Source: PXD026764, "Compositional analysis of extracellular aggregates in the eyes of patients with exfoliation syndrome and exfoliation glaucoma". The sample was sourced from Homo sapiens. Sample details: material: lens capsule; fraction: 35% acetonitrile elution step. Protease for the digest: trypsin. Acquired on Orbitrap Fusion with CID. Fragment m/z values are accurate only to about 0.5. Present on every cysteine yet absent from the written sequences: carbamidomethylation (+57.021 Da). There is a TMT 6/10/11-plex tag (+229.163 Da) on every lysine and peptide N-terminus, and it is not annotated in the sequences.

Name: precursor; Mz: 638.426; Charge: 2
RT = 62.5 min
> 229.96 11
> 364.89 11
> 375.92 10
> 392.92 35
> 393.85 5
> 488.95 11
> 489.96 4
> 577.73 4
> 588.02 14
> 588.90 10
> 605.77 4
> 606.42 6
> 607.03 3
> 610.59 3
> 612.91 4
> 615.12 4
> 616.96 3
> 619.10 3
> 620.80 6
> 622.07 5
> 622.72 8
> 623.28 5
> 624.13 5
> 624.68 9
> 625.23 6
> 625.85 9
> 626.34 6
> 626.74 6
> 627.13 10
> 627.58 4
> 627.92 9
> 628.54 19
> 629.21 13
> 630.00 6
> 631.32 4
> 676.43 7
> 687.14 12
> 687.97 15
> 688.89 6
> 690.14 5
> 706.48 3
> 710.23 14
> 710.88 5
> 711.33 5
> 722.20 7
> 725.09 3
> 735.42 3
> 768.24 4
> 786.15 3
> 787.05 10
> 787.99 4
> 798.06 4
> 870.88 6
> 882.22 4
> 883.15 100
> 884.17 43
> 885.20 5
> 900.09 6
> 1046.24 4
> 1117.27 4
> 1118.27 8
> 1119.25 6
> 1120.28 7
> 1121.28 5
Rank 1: YPVVVIK (confidence 95%)
Modified residues: only the fixed ones; Formula: C57[13C]8H108N10[15N]2O13; Calculated monoisotopic mass: 1274.8368 Da; Backbone bonds with an ion: 6 of 6; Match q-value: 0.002; From protein: Carbohydrate sulfotransferase 7 (CHST7, Q9NS84); Location: 244-250; Taxon: Homo sapiens; Measured neutral mass: 1274.837 Da; Order not fixed by the main ion series: none
Peak labels:
364.89 a(1)
375.92 y(1)
392.92 b(1)
393.85 b(1) M+1
488.95 y(2)
588.02 y(3)
629.21 parent-H2O^2
687.14 y(4)
687.97 b(4)
688.89 b(4) M+1
786.15 y(5)
787.05 b(5)
787.99 b(5) M+1
882.22 b(6)-H2O
883.15 y(6)
884.17 y(6) M+1
900.09 b(6)